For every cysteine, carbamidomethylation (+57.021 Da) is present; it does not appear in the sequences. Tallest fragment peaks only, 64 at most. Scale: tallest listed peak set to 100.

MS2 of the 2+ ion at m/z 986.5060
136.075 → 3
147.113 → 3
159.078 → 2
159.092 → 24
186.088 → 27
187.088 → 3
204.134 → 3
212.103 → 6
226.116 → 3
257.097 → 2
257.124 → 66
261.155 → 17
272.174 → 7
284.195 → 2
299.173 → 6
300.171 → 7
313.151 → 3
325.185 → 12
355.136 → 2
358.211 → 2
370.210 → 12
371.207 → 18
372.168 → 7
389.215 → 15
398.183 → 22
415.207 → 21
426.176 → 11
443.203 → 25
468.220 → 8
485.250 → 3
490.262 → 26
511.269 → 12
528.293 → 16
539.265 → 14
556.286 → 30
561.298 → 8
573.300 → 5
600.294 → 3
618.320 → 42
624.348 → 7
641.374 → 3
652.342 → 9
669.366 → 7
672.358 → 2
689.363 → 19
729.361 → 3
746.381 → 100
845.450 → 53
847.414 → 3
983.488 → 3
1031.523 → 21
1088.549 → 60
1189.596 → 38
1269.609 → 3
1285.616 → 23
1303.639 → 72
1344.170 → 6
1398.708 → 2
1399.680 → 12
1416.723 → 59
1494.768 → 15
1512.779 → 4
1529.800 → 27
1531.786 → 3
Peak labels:
147.113 y1+
204.134 y2+
261.155 y3+
389.215 y4+
490.262 y5+
561.298 y6+
618.320 y7+
689.363 y8+
746.381 y9+
845.450 y10+
1031.523 y11+
1088.549 y12+
1189.596 y13+
1303.639 y14+
1416.723 y15+
1529.800 y16+
186.088 b2+
257.124 b3+
443.203 b4+
556.286 b5+
669.366 b6+
1285.616 y14-H2O+
1398.708 y15-H2O+
1512.779 y16-NH3+
426.176 b4-NH3+
539.265 b5-NH3+
652.342 b6-NH3+
415.207 a4+
528.293 a5+
641.374 a6+
159.078 int TG
272.174 int WL-CO
300.171 int WL
371.207 int AWL
372.168 int NAW
485.250 int NAWL
159.092 W immonium
Putative peptide: ANAWLLNTGWVGAGATQGGK, 0.99
Intensity explained: 85% | Stretches of unproven order: A1-N2

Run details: Sample from Verticillium dahliae JR2. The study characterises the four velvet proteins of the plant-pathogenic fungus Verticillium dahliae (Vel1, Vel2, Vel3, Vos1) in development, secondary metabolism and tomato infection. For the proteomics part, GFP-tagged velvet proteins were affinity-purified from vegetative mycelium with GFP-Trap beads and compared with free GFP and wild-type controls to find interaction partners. Protein digestion was performed with trypsin. The instrument was Q Exactive HF. Where isotope peaks gave a fragment's charge, it was converted to its singly charged m/z.